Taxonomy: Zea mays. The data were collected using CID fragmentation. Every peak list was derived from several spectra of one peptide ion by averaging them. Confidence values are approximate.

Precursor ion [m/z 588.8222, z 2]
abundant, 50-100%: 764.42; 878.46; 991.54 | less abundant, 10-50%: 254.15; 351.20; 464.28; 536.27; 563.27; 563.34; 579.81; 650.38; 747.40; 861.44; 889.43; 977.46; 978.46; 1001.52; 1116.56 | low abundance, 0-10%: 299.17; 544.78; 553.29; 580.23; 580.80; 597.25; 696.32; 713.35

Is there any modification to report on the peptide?
Negative.

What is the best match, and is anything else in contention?
ANLNNSVIGFK 0.99

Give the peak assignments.
y8 (878.46), y7 (764.42), y9 (991.54), y3 (351.20), y4 (464.28), y8-NH3 (861.44), y6 (650.38), y5 (563.34), prec-H2O^2 (579.81), y7-NH3 (747.40), b7-NH3 (696.32), b3 (299.17), b6-NH3 (597.25), y10-NH3^2 (544.78), y10^2 (553.29), b7 (713.35)

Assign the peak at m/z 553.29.
The peak at m/z 553.29 is assigned to y10^2, which represents the last 10 residues (NLNNSVIGFK), charge 2+.